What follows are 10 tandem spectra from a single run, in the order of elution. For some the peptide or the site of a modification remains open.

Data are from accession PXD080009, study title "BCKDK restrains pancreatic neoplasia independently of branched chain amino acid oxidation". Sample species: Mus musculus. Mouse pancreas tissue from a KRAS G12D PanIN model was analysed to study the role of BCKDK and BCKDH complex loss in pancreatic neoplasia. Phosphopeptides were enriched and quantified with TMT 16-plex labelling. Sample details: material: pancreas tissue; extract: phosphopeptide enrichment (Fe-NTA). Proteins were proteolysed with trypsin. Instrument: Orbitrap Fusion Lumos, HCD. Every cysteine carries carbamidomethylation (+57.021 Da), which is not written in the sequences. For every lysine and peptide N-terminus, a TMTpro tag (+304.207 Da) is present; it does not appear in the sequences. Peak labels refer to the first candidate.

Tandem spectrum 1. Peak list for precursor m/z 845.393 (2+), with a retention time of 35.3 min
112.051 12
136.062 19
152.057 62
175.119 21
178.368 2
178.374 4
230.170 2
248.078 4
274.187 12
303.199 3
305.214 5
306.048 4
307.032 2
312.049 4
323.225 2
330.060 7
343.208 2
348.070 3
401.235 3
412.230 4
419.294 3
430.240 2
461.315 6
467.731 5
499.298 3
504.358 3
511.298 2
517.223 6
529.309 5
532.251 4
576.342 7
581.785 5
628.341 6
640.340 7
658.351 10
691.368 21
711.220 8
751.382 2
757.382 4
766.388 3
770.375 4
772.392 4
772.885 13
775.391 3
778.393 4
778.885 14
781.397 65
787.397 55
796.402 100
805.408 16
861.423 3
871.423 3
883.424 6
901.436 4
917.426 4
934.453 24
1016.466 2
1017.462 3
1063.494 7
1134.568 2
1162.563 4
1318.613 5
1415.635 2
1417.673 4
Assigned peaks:
y1 +R 175.119
y2 +V 274.187
b1 +R 461.315
b2 +D 576.342
b3 +D 691.368
b5 +QD 934.453
b5 2+ 467.731
b6 +E 1063.494
b6 2+ 532.251
b7 +V 1162.563
b7 2+ 581.785
y3-H3PO4 343.208
y4-H3PO4 430.240
y5-H3PO4 529.309
y6-H3PO4 658.351
y8-H3PO4 901.436
y9-H3PO4 1016.466
b5-NH3 917.426
b9-H3PO4 1318.613
b10-H3PO4 1417.673
a7 1134.568
precursor-H3PO4 2+ 796.402
cleaved tag 305.214
Best candidate: RDDQDEVSS[Phospho]VR
Match confidence: fairly confident
Other candidates: RDDQDEVS[Phospho]SVR [doubtful]
The doubt is over which residue is modified.
Protein: La ribonucleoprotein 1B (Larp1b, F6U5V1)
Species: Mus musculus

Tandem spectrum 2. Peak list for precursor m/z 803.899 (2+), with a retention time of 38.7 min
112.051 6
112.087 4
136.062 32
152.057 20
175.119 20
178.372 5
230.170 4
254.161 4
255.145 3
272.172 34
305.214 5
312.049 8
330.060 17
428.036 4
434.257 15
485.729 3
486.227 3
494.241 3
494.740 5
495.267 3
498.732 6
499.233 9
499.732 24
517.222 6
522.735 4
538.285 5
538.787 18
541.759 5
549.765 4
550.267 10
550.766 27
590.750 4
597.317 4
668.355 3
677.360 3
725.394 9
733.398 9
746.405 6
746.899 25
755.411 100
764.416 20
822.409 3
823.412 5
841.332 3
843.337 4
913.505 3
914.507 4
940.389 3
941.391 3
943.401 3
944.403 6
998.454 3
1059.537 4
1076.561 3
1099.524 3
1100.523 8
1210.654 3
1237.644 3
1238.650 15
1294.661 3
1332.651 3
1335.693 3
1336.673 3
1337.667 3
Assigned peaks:
y1 +R 175.119
y2 +P 272.172
b1 +E 434.257
b5 913.505
y2-H2O 254.161
y2-NH3 255.145
y5-H3PO4 495.267
y8-H3PO4 822.409
y10-H3PO4 2+ 538.285
b9-H3PO4 1237.644
Imm-R-NH3 112.087
cleaved tag 305.214
b5 13C 914.507
Best candidate: EPRPETPGS[Phospho]PR
Match confidence: fairly confident
Other candidates: EPRPET[Phospho]PGSPR [doubtful]
The doubt is over which residue is modified.
Protein: Uncharacterized protein C6orf132 homolog (Q91Z58)
Species: Mus musculus

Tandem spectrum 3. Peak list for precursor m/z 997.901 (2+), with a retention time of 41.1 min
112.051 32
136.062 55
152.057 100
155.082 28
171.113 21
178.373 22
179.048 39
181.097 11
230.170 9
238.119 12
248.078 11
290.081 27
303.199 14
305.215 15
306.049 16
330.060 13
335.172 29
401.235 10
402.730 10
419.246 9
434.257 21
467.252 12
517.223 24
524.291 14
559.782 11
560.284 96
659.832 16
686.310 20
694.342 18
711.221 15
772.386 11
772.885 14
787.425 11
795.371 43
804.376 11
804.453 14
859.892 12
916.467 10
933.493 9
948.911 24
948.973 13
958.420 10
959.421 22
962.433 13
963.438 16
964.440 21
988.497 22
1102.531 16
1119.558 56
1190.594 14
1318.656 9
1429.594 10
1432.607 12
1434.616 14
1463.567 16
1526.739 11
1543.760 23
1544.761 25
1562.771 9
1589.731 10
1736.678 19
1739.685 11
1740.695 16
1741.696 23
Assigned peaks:
y1 +C 179.048
b1 +E 434.257
b4 +VRD 804.453
b5 +E 933.493
b7 +AD 1119.558
b7 2+ 560.284
b8 +A 1190.594
b9 +Q 1318.656
b9 2+ 659.832
y2-H2O 290.081
y13-H3PO4 1463.567
b4-NH3 787.425
b5-NH3 916.467
b7-NH3 1102.531
b10-H3PO4 2+ 694.342
b12-H3PO4 1589.731
b12-H3PO4 2+ 795.371
b13-H3PO4 2+ 859.892
precursor-H3PO4 2+ 948.911
cleaved tag 305.215
Best candidate: EVRDEADAQS[Phospho]SDEC
Match confidence: fairly confident
Other candidates: EVRDEADAQSS[Phospho]DEC [doubtful]
The doubt is over which residue is modified.
Protein: DNA-directed RNA polymerase II subunit GRINL1A (Polr2m, Q6P6I6)
Species: Mus musculus

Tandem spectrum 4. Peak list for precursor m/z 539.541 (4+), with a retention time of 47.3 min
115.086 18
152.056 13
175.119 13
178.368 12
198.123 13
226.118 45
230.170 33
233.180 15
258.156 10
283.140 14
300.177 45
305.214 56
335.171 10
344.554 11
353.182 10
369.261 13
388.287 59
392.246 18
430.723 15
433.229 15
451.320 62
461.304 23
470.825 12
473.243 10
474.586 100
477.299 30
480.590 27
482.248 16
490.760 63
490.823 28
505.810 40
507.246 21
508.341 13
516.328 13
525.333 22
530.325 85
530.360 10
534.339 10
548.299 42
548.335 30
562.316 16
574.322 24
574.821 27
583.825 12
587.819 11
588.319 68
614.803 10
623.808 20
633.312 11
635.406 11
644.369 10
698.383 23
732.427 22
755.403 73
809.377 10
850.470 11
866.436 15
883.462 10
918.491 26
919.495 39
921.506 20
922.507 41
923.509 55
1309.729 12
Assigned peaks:
y1 +K 451.320
y3 +CS 698.383
y4 +G 755.403
y5 +Q 883.462
y6 2+ +P 490.760
b1 +S 392.246
b5 2+ 588.319
y5-NH3 866.436
y5-H2O 2+ 433.229
y6-NH3 2+ 482.248
b3-H3PO4 548.299
int PQG 283.140
cleaved tag 305.214
Best candidate: SSS[Phospho]PKPQGCSK
Match confidence: tentative
Other candidates: SS[Phospho]SPKPQGCSK [tentative]
The doubt is over which residue is modified.
Protein: G patch domain-containing protein 8 (Gpatch8, A2A6A1)
Species: Mus musculus

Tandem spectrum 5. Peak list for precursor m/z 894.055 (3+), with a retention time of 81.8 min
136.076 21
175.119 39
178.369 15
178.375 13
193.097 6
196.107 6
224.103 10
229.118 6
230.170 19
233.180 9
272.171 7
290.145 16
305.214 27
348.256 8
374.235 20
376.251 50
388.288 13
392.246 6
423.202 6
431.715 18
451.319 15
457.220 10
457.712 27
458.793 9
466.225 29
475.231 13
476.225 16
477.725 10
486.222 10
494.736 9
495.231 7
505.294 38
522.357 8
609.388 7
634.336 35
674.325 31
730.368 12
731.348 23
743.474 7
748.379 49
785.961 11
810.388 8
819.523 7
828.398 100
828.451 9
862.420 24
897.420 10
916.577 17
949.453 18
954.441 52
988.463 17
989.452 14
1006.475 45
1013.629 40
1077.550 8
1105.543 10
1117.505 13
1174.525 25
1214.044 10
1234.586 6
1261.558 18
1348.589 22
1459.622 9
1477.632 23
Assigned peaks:
y1 +R 175.119
y2 +D 290.145
y3 +W 476.225
y5 +PT 674.325
y6 +G 731.348
y7 +P 828.398
b1 +A 376.251
b2 +E 505.294
b3 +E 634.336
b4 +N 748.379
b5 +N 862.420
b6 +S 949.453
b7 +G 1006.475
b8 +V 1105.543
b9 +E 1234.586
y7-H2O 810.388
y8-H3PO4 897.420
y9-H3PO4 954.441
y9-H3PO4 2+ 477.725
y10-H3PO4 1117.505
y11-H3PO4 1174.525
y12-H3PO4 1261.558
y13-H3PO4 1348.589
y14-H3PO4 1477.632
b4-H2O 730.368
b7-H2O 988.463
b7-NH3 989.452
a1 348.256
a8 1077.550
int VE 229.118
Imm-Y 136.076
cleaved tag 305.214
Best candidate: AEENNSGVESSGYGS[Phospho]PGPTWDR
Match confidence: confident
Protein: ATP-dependent RNA helicase A (Dhx9, O70133)
Species: Mus musculus

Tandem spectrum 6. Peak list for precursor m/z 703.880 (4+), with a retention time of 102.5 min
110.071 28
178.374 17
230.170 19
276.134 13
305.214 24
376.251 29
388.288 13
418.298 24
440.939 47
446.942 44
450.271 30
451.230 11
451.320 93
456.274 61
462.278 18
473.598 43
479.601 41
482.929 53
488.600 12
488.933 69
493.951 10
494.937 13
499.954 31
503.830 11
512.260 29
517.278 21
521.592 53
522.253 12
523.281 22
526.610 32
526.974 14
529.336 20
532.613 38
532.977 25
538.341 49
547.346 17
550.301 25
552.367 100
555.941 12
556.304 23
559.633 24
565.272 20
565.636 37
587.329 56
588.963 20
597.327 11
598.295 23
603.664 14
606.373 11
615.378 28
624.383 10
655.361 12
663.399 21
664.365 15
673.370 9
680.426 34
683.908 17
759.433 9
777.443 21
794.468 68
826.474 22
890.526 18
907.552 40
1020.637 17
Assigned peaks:
y1 +K 451.320
y2 +T 552.367
y3 +Q 680.426
y4 +N 794.468
y5 +L 907.552
y6 +I 1020.637
b1 +I 418.298
b8 3+ 521.592
b9 3+ +M 565.272
b10 3+ +V 598.295
y3-NH3 663.399
y4-NH3 777.443
y5-NH3 890.526
b4-H3PO4 2+ 503.830
b5-H3PO4 2+ 587.329
b7-H3PO4 2+ 664.365
int PGHMV 522.253
Imm-H 110.071
cleaved tag 305.214
Best candidate: IS[Phospho]SKS[Phospho]PGHMVILNQTK
Match confidence: tentative
Other candidates: ISS[Phospho]KS[Phospho]PGHMVILNQTK [tentative]
The doubt is over which residue is modified.
Protein: SAFB-like transcription modulator (Sltm, Q8CH25)
Species: Mus musculus

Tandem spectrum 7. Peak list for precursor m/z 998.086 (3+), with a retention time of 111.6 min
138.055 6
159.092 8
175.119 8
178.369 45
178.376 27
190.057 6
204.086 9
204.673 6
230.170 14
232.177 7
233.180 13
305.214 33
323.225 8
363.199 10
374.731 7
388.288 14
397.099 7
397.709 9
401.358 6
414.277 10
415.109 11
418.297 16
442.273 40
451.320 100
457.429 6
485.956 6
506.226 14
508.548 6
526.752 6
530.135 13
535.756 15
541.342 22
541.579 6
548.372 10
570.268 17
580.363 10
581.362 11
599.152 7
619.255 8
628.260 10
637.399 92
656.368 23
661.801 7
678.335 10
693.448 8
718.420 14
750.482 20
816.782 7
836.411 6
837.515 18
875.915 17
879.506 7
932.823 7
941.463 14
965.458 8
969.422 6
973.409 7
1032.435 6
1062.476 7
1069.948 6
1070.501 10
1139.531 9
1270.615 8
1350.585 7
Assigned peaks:
y1 +K 451.320
y2 +W 637.399
y3 +L 750.482
y4 +S 837.515
b1 +H 442.273
b2 +V 541.342
b3 +D 656.368
b8 2+ 628.260
b4-H3PO4 2+ 363.199
b6-H3PO4 941.463
b7-H3PO4 1070.501
b7-H3PO4 2+ 535.756
b8-H2O 2+ 619.255
b9-H3PO4 1270.615
b9-H2O 1350.585
a1 414.277
Imm-W 159.092
cleaved tag 305.214
Best candidate: HVDS[Phospho]SEESLDS[Phospho]DDDCSLWK
Match confidence: tentative
Other candidates: HVDS[Phospho]SEES[Phospho]LDSDDDCSLWK [tentative]; HVDSS[Phospho]EESLDS[Phospho]DDDCSLWK [doubtful]; HVDSS[Phospho]EES[Phospho]LDSDDDCSLWK [doubtful]
The doubt is over which residue is modified.
Protein: Phosphorylated adapter RNA export protein (Phax, Q9JJT9)
Species: Mus musculus

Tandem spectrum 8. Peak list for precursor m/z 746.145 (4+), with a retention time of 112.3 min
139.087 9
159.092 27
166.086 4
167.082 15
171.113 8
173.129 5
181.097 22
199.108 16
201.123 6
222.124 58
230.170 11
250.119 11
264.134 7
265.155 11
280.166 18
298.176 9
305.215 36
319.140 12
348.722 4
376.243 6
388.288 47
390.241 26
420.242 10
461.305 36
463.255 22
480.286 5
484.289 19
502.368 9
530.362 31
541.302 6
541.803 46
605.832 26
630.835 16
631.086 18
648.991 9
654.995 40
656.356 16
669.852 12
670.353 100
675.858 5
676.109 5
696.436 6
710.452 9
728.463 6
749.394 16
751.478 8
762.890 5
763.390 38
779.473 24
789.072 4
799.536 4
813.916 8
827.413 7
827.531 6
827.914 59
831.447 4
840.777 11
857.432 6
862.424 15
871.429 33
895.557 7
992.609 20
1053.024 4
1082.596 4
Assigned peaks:
b4 779.473
b15 2+ 1053.024
cleaved tag 305.215
Best candidate: TLPYSY[Phospho]FLGIAMEPHQAARK
Match confidence: doubtful
Other candidates: TLPYS[Phospho]YFLGIAMEPHQAARK [doubtful]; TLPY[Phospho]SYFLGIAMEPHQAARK [doubtful]
The doubt is over which residue is modified.

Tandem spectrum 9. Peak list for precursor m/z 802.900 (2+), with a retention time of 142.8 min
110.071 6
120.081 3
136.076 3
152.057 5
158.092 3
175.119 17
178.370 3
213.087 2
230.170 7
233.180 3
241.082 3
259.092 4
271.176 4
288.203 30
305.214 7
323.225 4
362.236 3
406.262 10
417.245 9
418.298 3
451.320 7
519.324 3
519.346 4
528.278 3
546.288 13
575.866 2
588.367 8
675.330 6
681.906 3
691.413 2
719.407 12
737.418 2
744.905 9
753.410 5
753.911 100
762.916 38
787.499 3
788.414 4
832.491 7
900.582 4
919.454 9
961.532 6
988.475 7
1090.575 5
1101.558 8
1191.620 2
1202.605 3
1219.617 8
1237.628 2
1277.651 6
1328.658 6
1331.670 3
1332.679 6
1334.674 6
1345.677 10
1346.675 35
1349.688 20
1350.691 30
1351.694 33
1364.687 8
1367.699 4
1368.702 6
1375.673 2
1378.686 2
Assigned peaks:
y1 +R 175.119
y2 +I 288.203
y3 +E 417.245
y4 +E 546.288
y5 +E 675.330
y6 +I 788.414
y7 +M 919.454
b1 +T 406.262
b2 +L 519.346
y1-NH3 158.092
y2-NH3 271.176
y4-H2O 528.278
y8-H3PO4 988.475
y9-H3PO4 1101.558
b3-H3PO4 588.367
b4-H3PO4 719.407
b5-H3PO4 832.491
b6-H3PO4 961.532
b7-H3PO4 1090.575
b8-H3PO4 1219.617
precursor-H3PO4 2+ 753.911
int EE-H2O 241.082
int EE 259.092
cleaved tag 305.214
Best candidate: TLS[Phospho]MIEEEIR
Match confidence: confident
Protein: PALM2-AKAP2 fusion protein (Pakap, O54931)
Species: Mus musculus

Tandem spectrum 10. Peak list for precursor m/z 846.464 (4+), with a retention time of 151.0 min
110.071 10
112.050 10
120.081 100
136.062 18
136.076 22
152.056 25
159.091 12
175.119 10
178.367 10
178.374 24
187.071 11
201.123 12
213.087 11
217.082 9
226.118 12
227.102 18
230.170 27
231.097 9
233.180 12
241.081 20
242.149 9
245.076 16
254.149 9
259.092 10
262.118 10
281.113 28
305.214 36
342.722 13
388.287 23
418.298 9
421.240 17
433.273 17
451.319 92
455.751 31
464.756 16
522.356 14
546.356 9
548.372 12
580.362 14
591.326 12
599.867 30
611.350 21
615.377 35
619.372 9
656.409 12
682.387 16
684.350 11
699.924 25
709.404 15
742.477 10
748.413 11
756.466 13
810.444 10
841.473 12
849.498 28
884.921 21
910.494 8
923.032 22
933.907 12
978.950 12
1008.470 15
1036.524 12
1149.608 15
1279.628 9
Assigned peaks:
y1 +K 451.319
y2 +E 580.362
y3 +E 709.404
y5 2+ +GK 599.867
y6 2+ +L 656.409
y7 2+ +S 699.924
y8 2+ +L 756.466
y10 2+ +GE 849.498
y11 2+ +F 923.032
b1 +Q 433.273
b2 +L 546.356
b3-H3PO4 615.377
b5-H3PO4 841.473
b6-H2O 1008.470
b9-H2O 1279.628
int GKE 619.372
int GKEE 748.413
Imm-F 120.081
cleaved tag 305.214
Best candidate: QLS[Phospho]PESLGTLQFGELSLGKEEK
Match confidence: confident
Protein: Microtubule-associated protein 1A (Map1a, Q9QYR6)
Species: Mus musculus